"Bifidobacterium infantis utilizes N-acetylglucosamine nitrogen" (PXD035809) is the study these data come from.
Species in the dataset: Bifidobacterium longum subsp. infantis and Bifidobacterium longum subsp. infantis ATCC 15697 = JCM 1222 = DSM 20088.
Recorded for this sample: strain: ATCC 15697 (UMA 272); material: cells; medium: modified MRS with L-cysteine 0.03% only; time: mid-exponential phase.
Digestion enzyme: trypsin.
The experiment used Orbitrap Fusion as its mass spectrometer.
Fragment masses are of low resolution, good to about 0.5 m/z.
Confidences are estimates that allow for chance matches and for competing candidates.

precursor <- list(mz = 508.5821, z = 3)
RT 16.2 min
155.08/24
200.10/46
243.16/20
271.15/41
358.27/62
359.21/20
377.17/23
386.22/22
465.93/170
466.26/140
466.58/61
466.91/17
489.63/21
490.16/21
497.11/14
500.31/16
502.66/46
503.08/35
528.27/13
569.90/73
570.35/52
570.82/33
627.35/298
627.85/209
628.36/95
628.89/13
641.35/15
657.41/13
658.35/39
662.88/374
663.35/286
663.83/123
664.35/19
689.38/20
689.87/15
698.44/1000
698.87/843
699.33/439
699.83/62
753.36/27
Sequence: GAAADGTVYDAEGAKK (fairly confident, 90%)
PTMs: none; Theoretical neutral mass: 1522.7264 Da; Share of listed intensity explained: 42%; Cleavages seen: 4 of 15; Protein's organism: Bifidobacterium longum
Identified fragments: {"y14++": 698.44, "y13++": 662.88, "y12++": 627.35, "y14+++": 465.93, "y11++": 569.90, "b3": 200.10, "parent-H2O+++": 502.66, "b4": 271.15}